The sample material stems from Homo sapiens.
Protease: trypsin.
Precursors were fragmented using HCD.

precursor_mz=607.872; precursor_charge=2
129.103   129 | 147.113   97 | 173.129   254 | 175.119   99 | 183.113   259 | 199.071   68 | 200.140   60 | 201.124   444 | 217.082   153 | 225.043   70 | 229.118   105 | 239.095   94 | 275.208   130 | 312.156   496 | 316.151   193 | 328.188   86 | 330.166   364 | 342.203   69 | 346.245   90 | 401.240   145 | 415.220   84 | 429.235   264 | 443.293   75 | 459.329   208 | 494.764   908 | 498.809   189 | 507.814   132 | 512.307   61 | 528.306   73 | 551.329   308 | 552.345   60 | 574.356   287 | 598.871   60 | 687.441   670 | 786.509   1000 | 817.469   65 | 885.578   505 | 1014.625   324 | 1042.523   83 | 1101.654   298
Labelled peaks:
147.11 → y1
275.21 → y2
346.25 → y3
459.33 → y4
574.36 → y5
687.44 → y6
786.51 → y7
885.58 → y8
443.29 → y8²⁺
1014.63 → y9
507.81 → y9²⁺
1101.65 → y10
551.33 → y10²⁺
201.12 → b2
330.17 → b3
429.24 → b4
528.31 → b5
129.10 → y1-H2O
498.81 → y9-H2O²⁺
183.11 → b2-H2O
312.16 → b3-H2O
173.13 → a2
401.24 → a4
598.87 → prec-H2O²⁺
199.07 → int SE-H2O
200.14 → int AK
217.08 → int SE
229.12 → int EV
316.15 → int SEV
328.19 → int EVV
342.20 → int IDL
415.22 → int SEVV
Suggested sequence: LSEVVIDLAKK
Chance of being right: 99%
Theoretical neutral mass: 1213.7282 Da; Share of listed intensity explained: 84%; Bonds covered: 10 of 10; Protein: Cyclin-dependent kinase-like 2 (CDKL2, Q92772); Residues: 256-266; Organism: Homo sapiens